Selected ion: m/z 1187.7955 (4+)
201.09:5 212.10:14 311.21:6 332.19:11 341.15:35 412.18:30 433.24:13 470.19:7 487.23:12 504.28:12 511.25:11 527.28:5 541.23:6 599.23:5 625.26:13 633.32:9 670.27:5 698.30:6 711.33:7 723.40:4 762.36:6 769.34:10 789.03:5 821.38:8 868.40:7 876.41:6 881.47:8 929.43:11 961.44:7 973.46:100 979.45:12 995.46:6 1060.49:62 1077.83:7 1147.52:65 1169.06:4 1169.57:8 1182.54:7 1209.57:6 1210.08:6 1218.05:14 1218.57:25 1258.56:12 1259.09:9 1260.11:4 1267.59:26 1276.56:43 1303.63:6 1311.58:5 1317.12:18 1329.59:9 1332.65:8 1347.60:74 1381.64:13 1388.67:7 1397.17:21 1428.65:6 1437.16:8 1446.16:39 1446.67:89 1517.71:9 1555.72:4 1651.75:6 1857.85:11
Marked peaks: 201.09: int(AE), 212.10: int(PN), 311.21: b3-H2O, 332.19: y3, 341.15: int(EPN), 412.18: int(PNEA), 433.24: y4, 470.19: int(EEPN), 487.23: y9^2+, 504.28: y5, 511.25: int(PNEAV), 527.28: b5-H3PO4, 541.23: int(PNEEA), 625.26: b5, 633.32: y6, 723.40: b7-H3PO4, 762.36: y7, 821.38: b7, 876.41: y8, 881.47: b9-H3PO4, 929.43: y18^2+, 961.44: b9-H2O, 973.46: y9, 979.45: b9, 995.46: b18^2+, 1060.49: y10, 1077.83: b30^3+, 1147.52: y11, 1169.06: b23-H3PO4^2+, 1169.57: b23-H3PO4^2+ M+1, 1182.54: b22^2+, 1218.05: b23^2+, 1218.57: b23^2+ M+1, 1258.56: y12-H2O, 1267.59: b24^2+, 1276.56: y12, 1303.63: b12, 1317.12: b25^2+, 1332.65: b26-H3PO4^2+, 1347.60: y13, 1381.64: b26^2+, 1397.17: b27-H3PO4^2+, 1428.65: y14-H2O, 1437.16: b27-H2O^2+, 1446.16: b27^2+, 1446.67: y14, 1517.71: y15, 1651.75: b31^2+, 1857.85: y18
Call: SLKS(+79.97)EPVGTPNIEENKADSSAEAVVEEPNEAVAESSPNEEATGQK
Probability correct: 70%
Close rivals: S(+79.97)LKSEPVGTPNIEENKADSSAEAVVEEPNEAVAESSPNEEATGQK 30%
Neutral mass: 4747.153 Da

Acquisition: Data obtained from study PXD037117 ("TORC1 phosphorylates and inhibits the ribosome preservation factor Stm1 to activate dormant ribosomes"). Species listed for the study: Saccharomyces cerevisiae and Homo sapiens. Experimental condition: extract: phosphopeptides (Fe(III)-IMAC enrichment). The instrument in this experiment was Orbitrap Fusion Lumos.